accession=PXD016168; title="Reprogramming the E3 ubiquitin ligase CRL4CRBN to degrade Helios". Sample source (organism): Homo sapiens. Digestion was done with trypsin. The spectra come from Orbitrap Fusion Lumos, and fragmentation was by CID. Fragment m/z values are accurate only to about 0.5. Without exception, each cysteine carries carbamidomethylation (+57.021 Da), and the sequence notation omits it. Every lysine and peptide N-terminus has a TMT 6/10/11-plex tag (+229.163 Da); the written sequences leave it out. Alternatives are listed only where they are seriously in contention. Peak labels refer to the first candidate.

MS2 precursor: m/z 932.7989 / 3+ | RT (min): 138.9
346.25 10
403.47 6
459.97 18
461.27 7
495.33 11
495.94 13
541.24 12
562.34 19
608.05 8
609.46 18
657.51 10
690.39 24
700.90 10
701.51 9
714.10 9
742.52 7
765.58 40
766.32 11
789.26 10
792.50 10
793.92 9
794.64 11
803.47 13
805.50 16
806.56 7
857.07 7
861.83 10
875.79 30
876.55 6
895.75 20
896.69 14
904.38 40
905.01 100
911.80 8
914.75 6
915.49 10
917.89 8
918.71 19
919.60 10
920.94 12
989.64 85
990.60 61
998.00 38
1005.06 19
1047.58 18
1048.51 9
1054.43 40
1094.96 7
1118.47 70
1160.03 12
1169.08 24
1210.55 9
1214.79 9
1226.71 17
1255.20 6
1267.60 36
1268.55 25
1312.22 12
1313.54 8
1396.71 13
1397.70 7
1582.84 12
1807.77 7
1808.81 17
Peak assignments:
* 346.25 = y3 +GNR
* 461.27 = y4 +D
* 562.34 = y5 +T
* 690.39 = y6 +Q
* 803.47 = y7 +L
* 1047.58 = y9 +DE
* 1210.55 = y10 +Y
* 1267.60 = y11 +G
* 1396.71 = y12 +E
* 1582.84 = y13 +W
* 1807.77 = y15 +PQ
* 904.38 = y15^2+
* 1094.96 = y19^2+
* 609.46 = b3 +HEL
* 805.50 = b5 +PV
* 403.47 = b5^2+
* 918.71 = b6 +L
* 459.97 = b6^2+
* 989.64 = b7 +A
* 495.33 = b7^2+
* 1214.79 = b9 +PQ
* 608.05 = b9^2+
* 700.90 = b10^2+ +W
* 765.58 = b11^2+ +E
* 793.92 = b12^2+ +G
* 875.79 = b13^2+ +Y
* 1054.43 = b16^2+ +DEL
* 1118.47 = b17^2+ +Q
* 1169.08 = b18^2+ +T
* 915.49 = y8-17
* 806.56 = b5 isotope
* 919.60 = b6 isotope
* 990.60 = b7 isotope
* 1048.51 = y9 isotope
* 1268.55 = y11 isotope
* 1397.70 = y12 isotope
Plausible peptides:
1. HELPVLAPQWEGYDELQTDGNR [99%]
Modified residues: only the fixed ones; Formula: C121[13C]4H187N32[15N]O40; Mass error: +1.1 ppm; Source protein: BH3-interacting domain death agonist (BID, P55957); Position in protein: 42-63; Species: Homo sapiens; Precursor neutral mass: 2795.375 Da; Peptide ends: one end was not made by the enzyme; Residues the ladder does not order: H1-L3, P4-V5, P8-Q9, D14-E15, G20-R22